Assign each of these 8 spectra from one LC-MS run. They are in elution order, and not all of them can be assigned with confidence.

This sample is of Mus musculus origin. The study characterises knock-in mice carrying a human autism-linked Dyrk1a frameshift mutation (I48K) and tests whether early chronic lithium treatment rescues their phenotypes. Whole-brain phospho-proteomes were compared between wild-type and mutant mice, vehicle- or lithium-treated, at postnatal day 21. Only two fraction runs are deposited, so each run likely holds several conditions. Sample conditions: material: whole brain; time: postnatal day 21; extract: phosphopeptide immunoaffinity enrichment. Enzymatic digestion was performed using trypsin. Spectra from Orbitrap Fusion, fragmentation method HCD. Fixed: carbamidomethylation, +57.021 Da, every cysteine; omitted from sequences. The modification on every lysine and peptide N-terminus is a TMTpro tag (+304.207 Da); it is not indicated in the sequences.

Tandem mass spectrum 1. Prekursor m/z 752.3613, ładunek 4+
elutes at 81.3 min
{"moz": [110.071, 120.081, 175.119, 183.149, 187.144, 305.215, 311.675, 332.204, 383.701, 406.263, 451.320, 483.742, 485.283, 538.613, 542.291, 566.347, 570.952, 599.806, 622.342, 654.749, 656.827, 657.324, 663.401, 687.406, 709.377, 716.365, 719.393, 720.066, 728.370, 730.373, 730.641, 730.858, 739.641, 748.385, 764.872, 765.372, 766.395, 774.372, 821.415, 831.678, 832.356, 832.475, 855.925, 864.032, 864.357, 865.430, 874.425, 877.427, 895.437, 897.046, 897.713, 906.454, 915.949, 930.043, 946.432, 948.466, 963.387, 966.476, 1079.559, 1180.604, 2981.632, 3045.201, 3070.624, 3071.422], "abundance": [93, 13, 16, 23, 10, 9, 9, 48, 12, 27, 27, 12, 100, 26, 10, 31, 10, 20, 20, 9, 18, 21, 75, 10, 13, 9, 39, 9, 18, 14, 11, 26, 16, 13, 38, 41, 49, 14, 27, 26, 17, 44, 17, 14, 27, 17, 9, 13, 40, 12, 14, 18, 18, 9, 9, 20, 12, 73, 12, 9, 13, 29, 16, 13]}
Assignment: TPSELHNDNFS(+79.97)LSTIAEGSHPNVR
Est. probability: 95%
Runners-up: none
Calculated monoisotopic mass: 3005.4205 Da
Matched intensity: 57%
Organism: Mus musculus
Measured neutral mass: 3005.416 Da
Order not shown by the fragments: P2-E4, H6-N7, S11-S13, P21-V23
Ions assigned:
m/z 175.12: y1
m/z 485.28: y4
m/z 622.34: y5
m/z 311.68: y5^2
m/z 709.38: y6
m/z 766.40: y7
m/z 383.70: y7^2
m/z 895.44: y8
m/z 966.48: y9
m/z 483.74: y9^2
m/z 1079.56: y10
m/z 1180.60: y11
m/z 774.37: y14^2
m/z 406.26: b1
m/z 719.39: b4
m/z 832.48: b5
m/z 542.29: b7^2
m/z 599.81: b8^2
m/z 656.83: b9^2
m/z 748.39: y7-H2O
m/z 877.43: y8-H2O
m/z 948.47: y9-H2O
m/z 855.93: y16-H3PO4^2
m/z 764.87: b11-H3PO4^2
m/z 821.42: b12-H3PO4^2
m/z 110.07: imm. H
m/z 120.08: imm. F
m/z 305.22: cleaved tag
m/z 657.32: b9^2 iso1
m/z 765.37: b11-H3PO4^2 iso1

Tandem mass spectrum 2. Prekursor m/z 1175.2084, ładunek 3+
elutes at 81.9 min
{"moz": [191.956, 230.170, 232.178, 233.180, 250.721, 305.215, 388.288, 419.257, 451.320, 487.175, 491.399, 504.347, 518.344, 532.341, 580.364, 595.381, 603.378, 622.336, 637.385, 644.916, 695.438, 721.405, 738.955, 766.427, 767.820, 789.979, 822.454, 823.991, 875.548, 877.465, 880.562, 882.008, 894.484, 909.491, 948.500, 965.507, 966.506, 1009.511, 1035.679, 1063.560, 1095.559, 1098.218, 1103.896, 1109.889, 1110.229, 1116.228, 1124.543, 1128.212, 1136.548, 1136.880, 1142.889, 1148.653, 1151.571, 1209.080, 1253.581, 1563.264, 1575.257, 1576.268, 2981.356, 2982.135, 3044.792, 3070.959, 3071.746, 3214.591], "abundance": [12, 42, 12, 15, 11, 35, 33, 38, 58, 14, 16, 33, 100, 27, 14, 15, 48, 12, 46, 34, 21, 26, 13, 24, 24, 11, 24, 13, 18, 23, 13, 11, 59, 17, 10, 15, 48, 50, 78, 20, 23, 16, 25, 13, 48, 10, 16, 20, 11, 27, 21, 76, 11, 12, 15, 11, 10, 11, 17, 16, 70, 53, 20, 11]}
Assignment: NLAKPGVTSTS(+79.97)DS(+79.97)EDEDDQEGEK
Est. probability: 70%
Runners-up: NLAKPGVTST(+79.97)SDS(+79.97)EDEDDQEGEK - 20%
Organism: Mus musculus
Measured neutral mass: 3522.603 Da
Ions assigned (first sequence):
m/z 451.32: y1
m/z 580.36: y2
m/z 637.39: y3
m/z 766.43: y4
m/z 894.48: y5
m/z 1009.51: y6
m/z 1124.54: y7
m/z 1253.58: y8
m/z 419.26: b1
m/z 532.34: b2
m/z 603.38: b3
m/z 1035.68: b4
m/z 518.34: b4^2
m/z 595.38: b6^2
m/z 644.92: b7^2
m/z 695.44: b8^2
m/z 738.96: b9^2
m/z 877.47: y5-NH3
m/z 1109.89: y16-NH3^2
m/z 823.99: b11-H3PO4^2
m/z 1209.08: b17-H3PO4^2
m/z 504.35: a2
m/z 305.22: cleaved tag

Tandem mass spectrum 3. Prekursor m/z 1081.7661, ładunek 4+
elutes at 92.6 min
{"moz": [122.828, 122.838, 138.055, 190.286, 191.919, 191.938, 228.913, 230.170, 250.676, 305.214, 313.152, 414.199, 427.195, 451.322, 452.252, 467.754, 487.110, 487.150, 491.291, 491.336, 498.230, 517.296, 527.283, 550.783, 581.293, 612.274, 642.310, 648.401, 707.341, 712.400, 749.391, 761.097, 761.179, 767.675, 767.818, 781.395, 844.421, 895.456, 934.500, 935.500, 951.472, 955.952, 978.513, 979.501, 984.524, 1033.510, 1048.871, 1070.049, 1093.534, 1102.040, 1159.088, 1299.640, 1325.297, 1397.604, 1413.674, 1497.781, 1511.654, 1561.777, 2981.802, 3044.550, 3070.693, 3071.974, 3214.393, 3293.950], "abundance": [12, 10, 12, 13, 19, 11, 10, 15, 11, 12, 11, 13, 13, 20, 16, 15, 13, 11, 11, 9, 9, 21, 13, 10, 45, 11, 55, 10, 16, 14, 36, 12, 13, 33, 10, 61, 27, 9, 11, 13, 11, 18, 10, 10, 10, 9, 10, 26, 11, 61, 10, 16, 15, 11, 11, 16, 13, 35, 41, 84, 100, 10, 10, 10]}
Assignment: M(+15.99)EPPS(+79.97)PTQEGGPSQNALPSTQLDPGGGLMAHEGGM(+15.99)K
Est. probability: 85%
Runners-up: anything else - 15%
Calculated monoisotopic mass: 4323.0144 Da
Matched intensity: 45%
Measured neutral mass: 4323.035 Da
Order not shown by the fragments: P3-E9, P12-L17, P18-Q21, L22-D23, P24-A30, H31-E32, G33-M35
Ions assigned:
m/z 451.32: y1
m/z 712.40: y4
m/z 978.51: y6
m/z 1561.78: y13
m/z 781.40: y13^2
m/z 895.46: y15^2
m/z 1102.04: y19^2
m/z 452.25: b1
m/z 581.29: b2
m/z 1397.60: b9
m/z 1511.65: b11
m/z 648.40: y4-CH4SO
m/z 1497.78: y13-CH4SO
m/z 1070.05: y19-CH4SO^2
m/z 1093.53: y19-NH3^2
m/z 517.30: b2-CH4SO
m/z 844.42: b5-H3PO4
m/z 1299.64: b9-H3PO4
m/z 1413.67: b11-H3PO4
m/z 313.15: int PSQ
m/z 414.20: int PSTQ
m/z 427.20: int PSQN
m/z 498.23: int PSQNA
m/z 527.28: int PSTQL
m/z 642.31: int PSTQLD
m/z 305.21: cleaved tag

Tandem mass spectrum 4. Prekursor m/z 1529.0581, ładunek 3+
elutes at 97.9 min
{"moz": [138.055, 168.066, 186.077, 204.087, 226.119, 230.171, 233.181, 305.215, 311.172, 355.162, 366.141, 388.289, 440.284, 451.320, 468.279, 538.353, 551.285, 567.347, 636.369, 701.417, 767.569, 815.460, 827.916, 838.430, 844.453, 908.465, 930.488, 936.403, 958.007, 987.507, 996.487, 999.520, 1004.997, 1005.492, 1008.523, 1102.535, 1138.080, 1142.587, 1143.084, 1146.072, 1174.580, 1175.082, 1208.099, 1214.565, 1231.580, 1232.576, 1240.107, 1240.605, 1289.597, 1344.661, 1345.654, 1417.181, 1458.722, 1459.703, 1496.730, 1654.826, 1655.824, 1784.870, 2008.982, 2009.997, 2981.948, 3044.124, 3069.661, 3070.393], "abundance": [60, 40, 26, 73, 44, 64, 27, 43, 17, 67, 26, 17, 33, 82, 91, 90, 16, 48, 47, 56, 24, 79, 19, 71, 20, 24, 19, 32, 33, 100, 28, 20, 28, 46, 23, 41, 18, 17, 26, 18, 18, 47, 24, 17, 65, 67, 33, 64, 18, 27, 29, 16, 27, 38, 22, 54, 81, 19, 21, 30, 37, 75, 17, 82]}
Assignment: YVS(+79.97)SDGTEKEEVTM(+15.99)QGMPQEPVNIEDGDNYSK
Est. probability: 75%
Runners-up: YVSS(+79.97)DGTEKEEVTM(+15.99)QGMPQEPVNIEDGDNYSK - 20%
Organism: Mus musculus
Measured neutral mass: 4584.152 Da
Ions assigned (first sequence):
m/z 451.32: y1
m/z 538.35: y2
m/z 701.42: y3
m/z 815.46: y4
m/z 930.49: y5
m/z 987.51: y6
m/z 1102.54: y7
m/z 1231.58: y8
m/z 1344.66: y9
m/z 1654.83: y12
m/z 827.92: y12^2
m/z 2008.98: y15
m/z 1005.00: y15^2
m/z 468.28: b1
m/z 567.35: b2
m/z 936.40: b5
m/z 1655.82: b9
m/z 1784.87: b10
m/z 636.37: b3-H3PO4
m/z 838.43: b5-H3PO4
m/z 908.47: b11-H3PO4^2
m/z 958.01: b12-H3PO4^2
m/z 1008.52: b13-H3PO4^2
m/z 1146.07: b15-H3PO4^2
m/z 1174.58: b16-H3PO4^2
m/z 1240.11: b17-H3PO4^2
m/z 1417.18: b20-H3PO4^2
m/z 440.28: a1
m/z 226.12: int PQ
m/z 311.17: int PVN
m/z 355.16: int PQE
m/z 551.29: int PQEPV
m/z 305.22: cleaved tag
m/z 1005.49: y15^2 iso1
m/z 1175.08: b16-H3PO4^2 iso1
m/z 1232.58: y8 iso1
m/z 1240.61: b17-H3PO4^2 iso1
m/z 1345.65: y9 iso1
m/z 2010.00: y15 iso1

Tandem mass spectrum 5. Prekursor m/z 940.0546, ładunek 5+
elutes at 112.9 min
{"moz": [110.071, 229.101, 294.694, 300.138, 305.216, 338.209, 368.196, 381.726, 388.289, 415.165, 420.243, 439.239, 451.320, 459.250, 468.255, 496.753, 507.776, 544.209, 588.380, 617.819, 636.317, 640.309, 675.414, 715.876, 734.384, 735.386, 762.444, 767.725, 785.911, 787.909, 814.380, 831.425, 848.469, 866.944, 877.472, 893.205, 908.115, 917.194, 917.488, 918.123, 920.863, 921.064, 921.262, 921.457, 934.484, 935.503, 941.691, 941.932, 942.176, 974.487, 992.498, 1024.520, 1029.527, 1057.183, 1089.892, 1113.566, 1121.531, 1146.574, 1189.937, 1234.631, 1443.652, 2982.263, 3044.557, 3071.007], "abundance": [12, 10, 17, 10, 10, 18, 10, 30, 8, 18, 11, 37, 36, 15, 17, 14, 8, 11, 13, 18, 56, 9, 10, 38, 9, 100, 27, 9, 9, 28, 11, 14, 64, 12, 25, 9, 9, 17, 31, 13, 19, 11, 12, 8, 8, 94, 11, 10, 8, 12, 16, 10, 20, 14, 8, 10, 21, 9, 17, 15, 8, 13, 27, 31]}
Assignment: DSEVLSPMADES(+79.97)LAVSHKDSLEAS(+79.97)PVLEDNSSHK
Est. probability: 20%
Runners-up: DSEVLSPMADESLAVSHKDS(+79.97)LEAS(+79.97)PVLEDNSSHK - 20%; DSEVLSPMADESLAVS(+79.97)HKDSLEAS(+79.97)PVLEDNSSHK - 20%; DSEVLSPMADES(+79.97)LAVS(+79.97)HKDSLEASPVLEDNSSHK - 10%; anything else - 30%
Measured neutral mass: 4695.237 Da
Ions assigned (first sequence):
m/z 451.32: y1
m/z 588.38: y2
m/z 294.69: y2^2
m/z 675.41: y3
m/z 338.21: y3^2
m/z 762.44: y4
m/z 381.73: y4^2
m/z 420.24: b1
m/z 636.32: b3
m/z 735.39: b4
m/z 848.47: b5
m/z 935.50: b6
m/z 1234.63: b9
m/z 974.49: y6-NH3
m/z 917.49: b6-H2O
m/z 229.10: int PM
m/z 300.14: int PMA
m/z 415.17: int PMAD
m/z 544.21: int PMADE
m/z 110.07: imm. H
m/z 305.22: cleaved tag

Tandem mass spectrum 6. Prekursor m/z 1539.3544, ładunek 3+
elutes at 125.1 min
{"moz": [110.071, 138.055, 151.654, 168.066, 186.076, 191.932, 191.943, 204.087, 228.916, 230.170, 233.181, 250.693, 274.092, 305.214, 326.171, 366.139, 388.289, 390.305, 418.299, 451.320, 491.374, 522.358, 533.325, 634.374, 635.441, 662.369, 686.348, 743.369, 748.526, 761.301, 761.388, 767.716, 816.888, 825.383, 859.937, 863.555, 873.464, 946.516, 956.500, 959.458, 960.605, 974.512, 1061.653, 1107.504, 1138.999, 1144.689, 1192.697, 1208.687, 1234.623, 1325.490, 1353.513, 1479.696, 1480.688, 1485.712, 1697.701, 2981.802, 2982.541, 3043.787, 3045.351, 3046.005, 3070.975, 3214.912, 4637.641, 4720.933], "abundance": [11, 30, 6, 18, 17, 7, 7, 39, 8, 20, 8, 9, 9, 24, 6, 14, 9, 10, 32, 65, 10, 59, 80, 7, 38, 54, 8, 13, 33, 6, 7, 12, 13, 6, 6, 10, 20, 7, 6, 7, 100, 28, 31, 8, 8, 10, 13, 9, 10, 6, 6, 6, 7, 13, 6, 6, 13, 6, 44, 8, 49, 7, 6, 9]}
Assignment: IDEPNTPYHNM(+15.99)IGDDEDAYS(+79.97)DSEGNEVM(+15.99)TPDILAK
Est. probability: 45%
Runners-up: IDEPNTPYHNM(+15.99)IGDDEDAYSDS(+79.97)EGNEVM(+15.99)TPDILAK - 40%; IDEPNTPYHNM(+15.99)IGDDEDAY(+79.97)SDSEGNEVM(+15.99)TPDILAK - 15%
Measured neutral mass: 4615.041 Da
Ions assigned (first sequence):
m/z 451.32: y1
m/z 522.36: y2
m/z 635.44: y3
m/z 748.53: y4
m/z 863.56: y5
m/z 960.61: y6
m/z 1061.65: y7
m/z 1208.69: y8
m/z 418.30: b1
m/z 533.33: b2
m/z 662.37: b3
m/z 873.46: b5
m/z 974.51: b6
m/z 1234.62: b8
m/z 686.35: b9^2
m/z 743.37: b10^2
m/z 816.89: b11^2
m/z 959.46: b14^2
m/z 1139.00: b17^2
m/z 1144.69: y8-CH4SO
m/z 956.50: b6-H2O
m/z 390.31: a1
m/z 634.37: a3
m/z 946.52: a6
m/z 326.17: int PDI
m/z 110.07: imm. H
m/z 305.21: cleaved tag

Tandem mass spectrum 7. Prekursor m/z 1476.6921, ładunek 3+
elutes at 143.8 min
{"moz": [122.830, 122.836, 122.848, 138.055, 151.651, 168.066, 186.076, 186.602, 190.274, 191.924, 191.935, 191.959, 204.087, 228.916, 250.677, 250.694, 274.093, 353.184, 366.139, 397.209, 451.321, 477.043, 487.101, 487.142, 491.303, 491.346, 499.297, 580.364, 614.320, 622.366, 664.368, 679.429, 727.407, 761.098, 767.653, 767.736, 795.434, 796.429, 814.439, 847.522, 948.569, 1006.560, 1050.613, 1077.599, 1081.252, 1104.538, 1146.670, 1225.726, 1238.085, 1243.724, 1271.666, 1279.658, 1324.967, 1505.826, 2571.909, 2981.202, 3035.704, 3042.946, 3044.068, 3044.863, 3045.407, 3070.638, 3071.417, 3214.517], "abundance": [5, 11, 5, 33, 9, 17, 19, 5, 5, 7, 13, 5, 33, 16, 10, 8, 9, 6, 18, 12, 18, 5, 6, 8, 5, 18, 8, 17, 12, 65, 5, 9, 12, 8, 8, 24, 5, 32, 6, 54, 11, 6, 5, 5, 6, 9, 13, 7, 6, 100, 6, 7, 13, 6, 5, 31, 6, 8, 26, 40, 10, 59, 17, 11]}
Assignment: GHDLS(+79.97)PLASDILTNTS(+79.97)GSM(+15.99)DEGDDYLPPTTPAVEK
Est. probability: 25%
Runners-up: GHDLS(+79.97)PLASDILTNTSGS(+79.97)M(+15.99)DEGDDYLPPTTPAVEK - 25%; GHDLS(+79.97)PLASDILTNT(+79.97)SGSM(+15.99)DEGDDYLPPTTPAVEK - 15%; GHDLS(+79.97)PLASDILT(+79.97)NTSGSM(+15.99)DEGDDYLPPTTPAVEK - 15%; anything else - 20%
Measured neutral mass: 4427.054 Da
Ions assigned (first sequence):
m/z 451.32: y1
m/z 580.36: y2
m/z 679.43: y3
m/z 847.52: y5
m/z 948.57: y6
m/z 1146.67: y8
m/z 1243.72: y9
m/z 622.37: y9^2
m/z 499.30: b2
m/z 614.32: b3
m/z 727.41: b4
m/z 1104.54: b7
m/z 796.43: b5-H3PO4
m/z 1006.56: b7-H3PO4
m/z 1077.60: b8-H3PO4
m/z 1279.66: b10-H3PO4
m/z 1505.83: b12-H3PO4
m/z 397.21: int PPTT

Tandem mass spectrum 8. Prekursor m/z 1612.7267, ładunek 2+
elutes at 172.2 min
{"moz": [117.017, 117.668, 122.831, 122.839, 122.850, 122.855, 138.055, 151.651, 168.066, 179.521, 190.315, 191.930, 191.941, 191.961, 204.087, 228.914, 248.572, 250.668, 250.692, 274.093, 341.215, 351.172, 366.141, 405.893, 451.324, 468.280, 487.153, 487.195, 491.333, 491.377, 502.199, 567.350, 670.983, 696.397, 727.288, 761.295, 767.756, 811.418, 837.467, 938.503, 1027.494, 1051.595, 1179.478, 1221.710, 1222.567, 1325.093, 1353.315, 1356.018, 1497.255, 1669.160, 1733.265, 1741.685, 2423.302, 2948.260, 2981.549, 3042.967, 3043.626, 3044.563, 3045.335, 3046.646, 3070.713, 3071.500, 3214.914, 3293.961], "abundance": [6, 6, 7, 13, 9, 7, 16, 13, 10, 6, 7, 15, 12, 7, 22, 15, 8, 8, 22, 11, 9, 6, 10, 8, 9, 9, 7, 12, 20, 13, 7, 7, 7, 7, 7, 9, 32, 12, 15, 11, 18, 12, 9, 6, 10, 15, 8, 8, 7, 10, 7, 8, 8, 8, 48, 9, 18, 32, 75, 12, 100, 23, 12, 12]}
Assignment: YVEDTDGS(+79.97)S(+79.97)PEDLMAVLTGAEEK
Est. probability: 85%
Runners-up: anything else - 15%
Calculated monoisotopic mass: 3223.4418 Da
Matched intensity: 12%
Organism: Mus musculus
Measured neutral mass: 3223.439 Da
Order not shown by the fragments: T5-D6, G7-M14, A15-V16, G19-E22
Ions assigned:
m/z 451.32: y1
m/z 837.47: y5
m/z 938.50: y6
m/z 1051.60: y7
m/z 1221.71: y9
m/z 468.28: b1
m/z 567.35: b2
m/z 696.40: b3
m/z 811.42: b4
m/z 1027.49: b6